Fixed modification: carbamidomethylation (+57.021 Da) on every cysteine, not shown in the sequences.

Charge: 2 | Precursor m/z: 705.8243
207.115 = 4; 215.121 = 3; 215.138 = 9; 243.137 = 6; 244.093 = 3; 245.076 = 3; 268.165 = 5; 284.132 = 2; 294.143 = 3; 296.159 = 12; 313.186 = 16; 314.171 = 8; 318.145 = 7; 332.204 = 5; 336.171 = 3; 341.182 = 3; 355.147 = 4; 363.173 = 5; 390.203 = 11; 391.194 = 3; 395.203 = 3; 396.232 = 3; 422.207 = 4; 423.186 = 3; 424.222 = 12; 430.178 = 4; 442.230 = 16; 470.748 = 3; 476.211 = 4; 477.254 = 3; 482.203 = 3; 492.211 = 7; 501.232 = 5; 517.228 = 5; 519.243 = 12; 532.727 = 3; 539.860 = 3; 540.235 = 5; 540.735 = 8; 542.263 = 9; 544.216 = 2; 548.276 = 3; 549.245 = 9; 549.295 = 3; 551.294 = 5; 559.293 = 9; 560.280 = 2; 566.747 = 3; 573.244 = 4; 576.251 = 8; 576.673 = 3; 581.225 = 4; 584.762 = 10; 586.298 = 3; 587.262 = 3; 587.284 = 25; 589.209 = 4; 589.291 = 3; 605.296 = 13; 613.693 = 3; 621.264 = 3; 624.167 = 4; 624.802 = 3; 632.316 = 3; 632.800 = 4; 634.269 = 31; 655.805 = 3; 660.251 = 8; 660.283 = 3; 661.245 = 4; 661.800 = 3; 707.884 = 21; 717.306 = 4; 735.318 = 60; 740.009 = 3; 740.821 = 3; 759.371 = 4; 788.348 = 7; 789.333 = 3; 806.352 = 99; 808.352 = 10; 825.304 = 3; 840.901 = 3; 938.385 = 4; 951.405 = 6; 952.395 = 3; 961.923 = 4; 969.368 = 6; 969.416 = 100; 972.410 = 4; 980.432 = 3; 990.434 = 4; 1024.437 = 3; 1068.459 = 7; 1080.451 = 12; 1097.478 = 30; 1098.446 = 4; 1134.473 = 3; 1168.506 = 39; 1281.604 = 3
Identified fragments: nothing assigned
Interpretation: none found

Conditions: Sample: Adineta vaga. Experimental condition: material: whole animal soluble protein extract. The digesting enzyme was trypsin. Data acquired on timsTOF Pro.